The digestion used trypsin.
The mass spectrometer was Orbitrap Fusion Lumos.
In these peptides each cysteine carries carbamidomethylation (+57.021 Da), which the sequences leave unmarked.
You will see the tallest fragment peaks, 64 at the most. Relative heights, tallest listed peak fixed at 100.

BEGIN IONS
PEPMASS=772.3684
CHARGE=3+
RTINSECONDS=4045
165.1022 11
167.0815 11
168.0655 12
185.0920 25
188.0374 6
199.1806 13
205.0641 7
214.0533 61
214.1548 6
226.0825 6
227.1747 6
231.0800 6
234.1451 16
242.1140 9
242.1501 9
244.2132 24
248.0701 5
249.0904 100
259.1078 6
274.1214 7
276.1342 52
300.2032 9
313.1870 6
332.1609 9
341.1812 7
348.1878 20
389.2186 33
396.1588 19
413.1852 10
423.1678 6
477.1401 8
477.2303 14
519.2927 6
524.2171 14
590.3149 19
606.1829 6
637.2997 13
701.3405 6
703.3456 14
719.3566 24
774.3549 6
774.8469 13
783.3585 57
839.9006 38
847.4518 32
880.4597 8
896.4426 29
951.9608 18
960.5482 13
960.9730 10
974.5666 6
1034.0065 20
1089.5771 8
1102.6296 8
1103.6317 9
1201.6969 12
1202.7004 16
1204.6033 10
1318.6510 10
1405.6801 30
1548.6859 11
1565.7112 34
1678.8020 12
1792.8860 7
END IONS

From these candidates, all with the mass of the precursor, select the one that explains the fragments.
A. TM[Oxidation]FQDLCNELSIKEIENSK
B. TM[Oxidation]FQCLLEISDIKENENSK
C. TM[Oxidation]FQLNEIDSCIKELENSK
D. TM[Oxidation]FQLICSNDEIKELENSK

D: TM[Oxidation]FQLICSNDEIKELENSK. Matching the b and y ions to the spectrum gives 12 for A, 10 for B, 15 for C and 21 for D.

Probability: 0.99
Annotated peaks:
249.0904 → b2
783.3585 → y13²⁺
276.1342 → int. FQ
839.9006 → y14²⁺
1565.7112 → y13
389.2186 → int. FQL
847.4518 → y7
1405.6801 → y12
896.4426 → y15²⁺
185.0920 → b2-CH4SO
719.3566 → y6
1034.0065 → y17²⁺
348.1878 → y3
590.3149 → y5
396.1588 → b3
951.9608 → y16-NH3²⁺
234.1451 → y2
477.2303 → y4
703.3456 → y12²⁺
524.2171 → b4
774.8469 → y13-NH3²⁺
637.2997 → b5
199.1806 → int. LI-CO
1678.8020 → y14
1548.6859 → y13-NH3
1318.6510 → y11
1204.6033 → y10
332.1609 → b3-CH4SO
242.1501 → int. QL
1089.5771 → y9
477.1401 → int. CSND
274.1214 → int. IC
214.1548 → int. QL-CO
231.0800 → b2-H2O
774.3549 → y13-H2O²⁺
423.1678 → int. M[Oxidation]FQ
701.3405 → y6-H2O
227.1747 → int. LI
248.0701 → int. CS